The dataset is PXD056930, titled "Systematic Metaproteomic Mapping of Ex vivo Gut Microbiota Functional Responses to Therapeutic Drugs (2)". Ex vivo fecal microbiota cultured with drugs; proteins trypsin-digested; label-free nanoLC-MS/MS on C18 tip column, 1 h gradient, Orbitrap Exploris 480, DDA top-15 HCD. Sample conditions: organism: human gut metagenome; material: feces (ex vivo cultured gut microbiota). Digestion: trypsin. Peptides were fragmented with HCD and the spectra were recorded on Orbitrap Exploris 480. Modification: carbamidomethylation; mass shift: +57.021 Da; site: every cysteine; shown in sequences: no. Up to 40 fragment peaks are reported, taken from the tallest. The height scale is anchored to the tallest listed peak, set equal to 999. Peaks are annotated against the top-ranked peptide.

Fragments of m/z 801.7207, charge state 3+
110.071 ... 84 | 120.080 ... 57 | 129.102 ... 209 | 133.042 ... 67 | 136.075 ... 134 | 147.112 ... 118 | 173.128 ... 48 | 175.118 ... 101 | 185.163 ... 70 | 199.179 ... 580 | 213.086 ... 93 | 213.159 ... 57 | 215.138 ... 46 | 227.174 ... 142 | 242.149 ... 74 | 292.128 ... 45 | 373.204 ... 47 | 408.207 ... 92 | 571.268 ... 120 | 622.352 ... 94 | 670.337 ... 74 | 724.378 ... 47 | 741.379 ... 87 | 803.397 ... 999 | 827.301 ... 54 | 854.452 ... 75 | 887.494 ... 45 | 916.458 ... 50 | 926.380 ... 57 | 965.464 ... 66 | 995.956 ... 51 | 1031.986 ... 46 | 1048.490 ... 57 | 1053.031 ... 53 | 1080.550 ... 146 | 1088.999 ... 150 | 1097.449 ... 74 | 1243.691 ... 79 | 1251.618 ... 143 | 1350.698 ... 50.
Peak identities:
147.112 → y1
408.207 → y4
571.268 → y5
670.337 → y6
741.379 → y7
854.452 → y8
1080.550 → y10
1251.618 → y12
1350.698 → y13
995.956 → y19^2
1088.999 → y21^2
227.174 → b2
129.102 → y1-18
199.179 → a2
110.071 → imm. H
133.042 → imm. C(cam)
136.075 → imm. Y
Likeliest peptide: IIN[Deamidated]ACSQAGHVGNPELAVYSSSK, strong, 85% / IINACSQ[Deamidated]AGHVGNPELAVYSSSK, very weak, 5%
Same sequence; the site is what is uncertain.
Chemical formula: C102H163N29O36S
Intensity explained: 50%
Order not fixed by the main ion series: N3-A4, C5-H10, G12-N13, P14-E15